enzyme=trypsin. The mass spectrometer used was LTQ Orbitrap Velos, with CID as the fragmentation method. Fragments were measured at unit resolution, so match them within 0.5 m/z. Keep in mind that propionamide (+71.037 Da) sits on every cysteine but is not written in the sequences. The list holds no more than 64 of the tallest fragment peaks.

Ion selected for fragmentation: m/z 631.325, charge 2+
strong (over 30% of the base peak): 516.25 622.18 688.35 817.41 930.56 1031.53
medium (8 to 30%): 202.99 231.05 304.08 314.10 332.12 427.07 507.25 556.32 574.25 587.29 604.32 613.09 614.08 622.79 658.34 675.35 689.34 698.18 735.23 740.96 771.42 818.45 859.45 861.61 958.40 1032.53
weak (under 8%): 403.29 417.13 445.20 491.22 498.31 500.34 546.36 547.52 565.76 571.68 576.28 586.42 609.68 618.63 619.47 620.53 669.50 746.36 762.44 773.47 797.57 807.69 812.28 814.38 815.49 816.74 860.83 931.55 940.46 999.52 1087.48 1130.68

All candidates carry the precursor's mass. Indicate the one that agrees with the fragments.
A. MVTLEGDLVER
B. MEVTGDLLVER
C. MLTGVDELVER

Answer: A, MVTLEGDLVER. Matching the b and y ions to the spectrum gives 17 for A, 9 for B and 9 for C.

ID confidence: near certain
Marked peaks: 403.29 -> y3, 516.25 -> y4, 688.35 -> y6, 817.41 -> y7, 930.56 -> y8, 1031.53 -> y9, 1130.68 -> y10, 565.76 -> y10 2+, 231.05 -> b2, 332.12 -> b3, 445.20 -> b4, 574.25 -> b5, 746.36 -> b7, 859.45 -> b8, 958.40 -> b9, 1087.48 -> b10, 498.31 -> y4-H2O, 507.25 -> y9-H2O 2+, 314.10 -> b3-H2O, 556.32 -> b5-H2O, 940.46 -> b9-H2O, 202.99 -> a2, 546.36 -> a5, 304.08 -> y2 or a3, 622.18 -> prec-H2O 2+, 689.34 -> y6 isotope, 818.45 -> y7 isotope, 931.55 -> y8 isotope, 1032.53 -> y9 isotope